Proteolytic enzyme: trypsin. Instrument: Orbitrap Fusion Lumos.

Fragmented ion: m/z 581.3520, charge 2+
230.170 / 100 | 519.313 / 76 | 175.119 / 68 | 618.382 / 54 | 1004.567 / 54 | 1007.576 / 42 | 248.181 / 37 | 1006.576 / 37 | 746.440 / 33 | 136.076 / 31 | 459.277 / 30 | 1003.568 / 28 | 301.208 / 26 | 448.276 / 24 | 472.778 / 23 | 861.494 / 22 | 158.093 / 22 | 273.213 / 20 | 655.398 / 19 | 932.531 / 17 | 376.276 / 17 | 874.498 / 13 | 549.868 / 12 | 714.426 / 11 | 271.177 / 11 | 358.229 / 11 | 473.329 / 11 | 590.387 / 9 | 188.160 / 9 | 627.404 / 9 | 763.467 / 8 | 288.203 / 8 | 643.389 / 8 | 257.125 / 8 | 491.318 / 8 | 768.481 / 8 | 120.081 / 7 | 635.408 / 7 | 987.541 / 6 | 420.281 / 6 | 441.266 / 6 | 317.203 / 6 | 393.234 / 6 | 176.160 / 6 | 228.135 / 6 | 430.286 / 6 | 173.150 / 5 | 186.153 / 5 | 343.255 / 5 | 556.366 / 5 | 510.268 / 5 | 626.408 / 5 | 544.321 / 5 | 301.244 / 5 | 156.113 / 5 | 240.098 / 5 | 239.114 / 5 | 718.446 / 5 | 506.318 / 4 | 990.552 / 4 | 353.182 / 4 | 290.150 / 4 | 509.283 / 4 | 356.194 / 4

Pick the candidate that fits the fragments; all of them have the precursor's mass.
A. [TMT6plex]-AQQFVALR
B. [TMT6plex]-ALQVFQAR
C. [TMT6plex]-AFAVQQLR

[TMT6plex]-AFAVQQLR, option C.

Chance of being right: 0.99
Explained peaks: 120.08 is imm(F) | 158.09 is y_1-NH3+ | 175.12 is y_1+ | 230.17 is intact tag | 271.18 is y_2-NH3+ | 273.21 is a_1+ | 288.20 is y_2+ | 301.21 is b_1+ | 356.19 is internal VQQ | 420.28 is a_2+ | 448.28 is b_2+ | 491.32 is a_3+ | 519.31 is b_3+ | 544.32 is y_4+ | 590.39 is a_4+ | 618.38 is b_4+ | 643.39 is y_5+ | 714.43 is y_6+ | 718.45 is a_5+ | 746.44 is b_5+ | 861.49 is y_7+ | 874.50 is b_6+